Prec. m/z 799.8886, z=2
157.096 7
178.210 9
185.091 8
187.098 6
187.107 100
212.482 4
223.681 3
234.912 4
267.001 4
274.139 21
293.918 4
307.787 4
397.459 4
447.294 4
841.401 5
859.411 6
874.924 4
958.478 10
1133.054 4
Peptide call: VVTATSDGQVYGFSPA, good
Modifications: none | Formula: C71H107N17O25 | Intensity explained: 74% | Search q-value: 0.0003 | Order not shown by the fragments: V1-Q9, Y11-F13, P15-A16
Fragment matches: 187.107 -> y2; 274.139 -> y3; 958.478 -> b10; 185.091 -> int. SP; 157.096 -> int. SP-CO; 859.411 -> b9; 841.401 -> b9-H2O

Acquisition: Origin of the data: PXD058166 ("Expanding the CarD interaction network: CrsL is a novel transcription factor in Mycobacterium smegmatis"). In terms of species, the sample is from Mycolicibacterium smegmatis. Sample conditions: material: cells; genotype: wild type (untagged); time: stationary phase (24 h); medium: Middlebrook 7H9 with 0.2% glycerol and 0.05% Tween 80; extract: anti-FLAG immunoprecipitation eluate. Peptides were generated by digestion with trypsin. Instrument: Orbitrap Fusion Lumos, HCD.